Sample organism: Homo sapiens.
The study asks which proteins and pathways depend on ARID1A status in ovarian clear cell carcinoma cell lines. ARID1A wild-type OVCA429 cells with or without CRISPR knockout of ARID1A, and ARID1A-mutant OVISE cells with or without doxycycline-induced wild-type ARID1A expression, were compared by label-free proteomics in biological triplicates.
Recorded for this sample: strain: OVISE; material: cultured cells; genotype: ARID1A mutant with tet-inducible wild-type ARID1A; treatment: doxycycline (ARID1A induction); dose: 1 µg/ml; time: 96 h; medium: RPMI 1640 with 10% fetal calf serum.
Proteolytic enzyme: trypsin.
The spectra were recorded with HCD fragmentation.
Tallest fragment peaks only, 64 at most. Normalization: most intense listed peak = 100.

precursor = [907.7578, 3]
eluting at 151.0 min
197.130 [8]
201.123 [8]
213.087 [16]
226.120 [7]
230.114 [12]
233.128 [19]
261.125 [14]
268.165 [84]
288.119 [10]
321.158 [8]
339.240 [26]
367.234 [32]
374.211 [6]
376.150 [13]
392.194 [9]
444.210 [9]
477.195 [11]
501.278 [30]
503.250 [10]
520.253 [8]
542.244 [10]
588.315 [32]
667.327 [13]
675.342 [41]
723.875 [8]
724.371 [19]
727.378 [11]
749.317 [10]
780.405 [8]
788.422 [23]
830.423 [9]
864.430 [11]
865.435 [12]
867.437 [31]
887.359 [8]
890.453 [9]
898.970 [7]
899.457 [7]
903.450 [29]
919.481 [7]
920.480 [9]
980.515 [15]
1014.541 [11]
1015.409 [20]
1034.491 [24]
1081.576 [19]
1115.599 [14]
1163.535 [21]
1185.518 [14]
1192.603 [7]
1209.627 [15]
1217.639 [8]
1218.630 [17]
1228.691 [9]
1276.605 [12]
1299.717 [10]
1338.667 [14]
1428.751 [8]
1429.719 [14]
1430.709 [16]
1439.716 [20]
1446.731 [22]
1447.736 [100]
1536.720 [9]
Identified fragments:
ion	m/z
b3	268.165
a4	339.240
b4	367.234
y4	501.278
internal PYLE	503.250
internal PVETD	542.244
y5	588.315
y6	675.342
internal PYLEMD	749.317
y7	788.422
y8	903.450
y9	1034.491
y10	1163.535
b11	1185.518
y11	1276.605
y13	1536.720
Proposed peptide: GIPVETDSEEQPYLEMDLSSPQTR, high
Modified residues: none
Elemental formula: C115H181N29O45S
Precursor error: +1.1 ppm
Bond coverage: 11 of 23
Protein match: Caspase-8 (CASP8, Q14790)
Measured neutral mass: 2720.252 Da
Order taken from the database: G1-P3, E5-Q11, P12-Y13, P21-R24